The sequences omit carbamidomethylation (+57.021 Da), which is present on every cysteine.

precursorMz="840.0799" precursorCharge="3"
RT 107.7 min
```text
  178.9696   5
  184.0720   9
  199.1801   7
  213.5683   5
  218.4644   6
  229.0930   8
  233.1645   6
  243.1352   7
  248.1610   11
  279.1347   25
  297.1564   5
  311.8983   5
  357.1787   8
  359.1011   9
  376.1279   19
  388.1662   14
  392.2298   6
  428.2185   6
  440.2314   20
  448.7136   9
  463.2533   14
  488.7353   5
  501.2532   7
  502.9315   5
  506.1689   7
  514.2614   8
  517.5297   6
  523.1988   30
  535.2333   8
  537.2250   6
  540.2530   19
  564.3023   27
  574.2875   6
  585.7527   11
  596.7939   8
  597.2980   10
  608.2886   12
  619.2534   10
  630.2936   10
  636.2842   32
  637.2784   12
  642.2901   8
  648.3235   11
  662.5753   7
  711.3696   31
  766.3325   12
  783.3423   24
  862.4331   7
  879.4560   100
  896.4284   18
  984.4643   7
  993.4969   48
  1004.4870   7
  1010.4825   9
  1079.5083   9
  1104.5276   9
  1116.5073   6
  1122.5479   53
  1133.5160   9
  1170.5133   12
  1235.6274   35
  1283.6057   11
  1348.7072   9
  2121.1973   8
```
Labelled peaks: {"248.1610": "y2 +TK", "463.2533": "y4 +SQ", "564.3023": "y5 +T", "711.3696": "y6 +F", "879.4560": "y8 +PA", "440.2314": "y8^2", "993.4969": "y9 +N", "1122.5479": "y10 +E", "1235.6274": "y11 +I", "1348.7072": "y12 +L", "229.0930": "b2 +NN", "376.1279": "b3 +M(ox)", "523.1988": "b4 +F", "636.2842": "b5 +I", "783.3423": "b6 +F", "896.4284": "b7 +I", "1010.4825": "b8 +N", "1170.5133": "b9 +C", "1283.6057": "b10 +L", "862.4331": "y8-17", "488.7353": "y9-17^2", "1104.5276": "y10-18", "359.1011": "b3-17", "506.1689": "b4-17", "619.2534": "b5-17", "766.3325": "b6-17", "608.2886": "a5", "243.1352": "internal IE", "357.1787": "internal IEN", "388.1662": "internal INC", "501.2532": "internal INCL", "535.2333": "internal FINC"}
ID: NNM(ox)FIFINCLIENPAFTSQTK (prob. 0.99)
Mods: oxidation on M3; Formula: C112H172N28O34S2; Theoretical neutral mass: 2517.2032 Da; Explained intensity: 70%; Bonds covered: 16 of 20; From protein: DNA topoisomerase 2 (TOP2, P06786); Residues: 347-367; Taxon: Saccharomyces cerevisiae; Neutral mass: 2517.218 Da; Order not fixed by the main ion series: P14-A15, S18-Q19, T20-K21

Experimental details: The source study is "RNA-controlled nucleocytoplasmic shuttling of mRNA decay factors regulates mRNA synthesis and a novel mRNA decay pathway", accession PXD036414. Taxon: Saccharomyces cerevisiae. Enzyme: trypsin. Measured on Q Exactive (HCD).